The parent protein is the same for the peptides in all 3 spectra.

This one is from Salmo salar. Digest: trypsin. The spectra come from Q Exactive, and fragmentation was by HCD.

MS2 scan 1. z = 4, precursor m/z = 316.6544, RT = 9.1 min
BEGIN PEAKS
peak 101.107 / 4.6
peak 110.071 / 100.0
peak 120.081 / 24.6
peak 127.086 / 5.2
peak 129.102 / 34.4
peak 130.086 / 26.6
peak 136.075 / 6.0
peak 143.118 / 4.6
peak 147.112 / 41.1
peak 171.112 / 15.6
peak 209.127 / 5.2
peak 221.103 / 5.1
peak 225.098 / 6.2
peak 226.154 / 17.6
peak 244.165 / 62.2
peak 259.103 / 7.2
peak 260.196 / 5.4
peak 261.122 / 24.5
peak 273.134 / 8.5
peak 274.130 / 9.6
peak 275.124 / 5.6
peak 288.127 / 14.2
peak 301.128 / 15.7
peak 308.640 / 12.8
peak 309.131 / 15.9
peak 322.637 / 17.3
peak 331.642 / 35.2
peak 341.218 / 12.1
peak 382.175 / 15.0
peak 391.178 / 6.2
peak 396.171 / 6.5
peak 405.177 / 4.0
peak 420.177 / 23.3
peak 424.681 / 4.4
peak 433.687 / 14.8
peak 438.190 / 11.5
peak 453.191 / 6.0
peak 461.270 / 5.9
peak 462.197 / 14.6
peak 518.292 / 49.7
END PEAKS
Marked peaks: 147.112 y1 +K, 244.165 y2 +P, 341.218 y3 +P, 171.112 y3++, 301.128 b2 +HY, 438.190 b3 +H, 288.127 b4++ +H, 331.642 b5++ +S, 405.177 b6++ +F, 433.687 b7++ +G, 462.197 b8++ +G, 129.102 y1-H2O, 130.086 y1-NH3, 226.154 y2-H2O, 420.177 b3-H2O, 322.637 b5-H2O++, 396.171 b6-H2O++, 424.681 b7-H2O++, 453.191 b8-H2O++, 273.134 a2, 225.098 int HS, 275.124 int HH, 101.107 imm K, 110.071 imm H, 120.081 imm F, 136.075 imm Y
Plausible peptides:
  HYHHSFGGPPK, 99%

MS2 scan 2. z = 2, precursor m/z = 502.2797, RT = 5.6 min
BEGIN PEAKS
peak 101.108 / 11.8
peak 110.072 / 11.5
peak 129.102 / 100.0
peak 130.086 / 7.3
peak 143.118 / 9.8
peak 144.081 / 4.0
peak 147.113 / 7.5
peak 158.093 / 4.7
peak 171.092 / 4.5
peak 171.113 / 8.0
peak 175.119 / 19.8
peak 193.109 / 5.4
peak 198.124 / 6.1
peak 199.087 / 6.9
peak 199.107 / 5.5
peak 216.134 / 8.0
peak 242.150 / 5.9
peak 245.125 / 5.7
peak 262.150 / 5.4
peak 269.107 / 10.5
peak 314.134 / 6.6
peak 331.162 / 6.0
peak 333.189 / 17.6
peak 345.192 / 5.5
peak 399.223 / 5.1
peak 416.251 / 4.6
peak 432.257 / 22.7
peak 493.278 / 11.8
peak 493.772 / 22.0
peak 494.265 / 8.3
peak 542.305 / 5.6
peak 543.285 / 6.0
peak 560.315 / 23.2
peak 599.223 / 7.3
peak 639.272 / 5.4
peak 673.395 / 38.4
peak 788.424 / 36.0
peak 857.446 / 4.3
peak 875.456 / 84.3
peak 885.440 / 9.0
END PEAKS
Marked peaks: 175.119 y1 +R, 262.150 y2 +S, 333.189 y3 +A, 432.257 y4 +V, 560.315 y5 +Q, 673.395 y6 +L, 788.424 y7 +D, 875.456 y8 +S, 216.134 b2 +KS, 331.162 b3 +D, 158.093 y1-NH3, 245.125 y2-NH3, 542.305 y5-H2O, 543.285 y5-NH3, 857.446 y8-H2O, 198.124 b2-H2O, 199.107 b2-NH3, 314.134 b3-NH3, 101.108 a1, 493.278 p-H2O++, 493.772 p-NH3++, 143.118 int VA-CO, 171.113 int VA, 242.150 int LQ
Plausible peptides:
  KSDLQVASR, 99%

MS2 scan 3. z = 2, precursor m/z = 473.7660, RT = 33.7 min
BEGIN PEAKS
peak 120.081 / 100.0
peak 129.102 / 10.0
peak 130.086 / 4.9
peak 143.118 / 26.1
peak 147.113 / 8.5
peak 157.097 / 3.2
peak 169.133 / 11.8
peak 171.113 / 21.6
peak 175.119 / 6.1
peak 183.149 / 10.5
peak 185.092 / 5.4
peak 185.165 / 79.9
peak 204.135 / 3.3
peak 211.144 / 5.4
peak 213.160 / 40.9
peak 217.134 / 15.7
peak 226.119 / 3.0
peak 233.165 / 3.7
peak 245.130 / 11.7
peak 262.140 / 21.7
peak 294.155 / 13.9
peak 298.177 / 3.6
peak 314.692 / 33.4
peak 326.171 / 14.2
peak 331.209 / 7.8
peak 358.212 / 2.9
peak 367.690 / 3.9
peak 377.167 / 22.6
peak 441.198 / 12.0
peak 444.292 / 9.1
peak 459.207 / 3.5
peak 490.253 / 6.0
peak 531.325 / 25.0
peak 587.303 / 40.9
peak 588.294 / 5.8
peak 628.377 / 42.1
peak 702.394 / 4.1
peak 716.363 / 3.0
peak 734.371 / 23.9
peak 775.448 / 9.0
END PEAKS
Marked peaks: 147.113 y1 +K, 262.140 y2 +D, 377.167 y3 +D, 490.253 y4 +I, 587.303 y5 +P, 294.155 y5++, 734.371 y6 +F, 367.690 y6++, 213.160 b2 +VL, 129.102 y1-H2O, 130.086 y1-NH3, 716.363 y6-H2O, 185.165 a2, 183.149 int PI-CO, 211.144 int PI, 217.134 int FP-CO, 245.130 int FP, 326.171 int PID, 358.212 int LFP, 441.198 int PIDD, 120.081 imm F
Plausible peptides:
  VLFPIDDK, 99%

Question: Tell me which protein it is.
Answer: Alpha-2-antiplasmin isoform X1 (LOC106581172, A0ABM3DLQ9).

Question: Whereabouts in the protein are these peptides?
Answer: KSDLQVASR (184-192), VLFPIDDK (476-483), HYHHSFGGPPK (487-497).

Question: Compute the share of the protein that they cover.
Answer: covered=28; length=497 residues; coverage=6%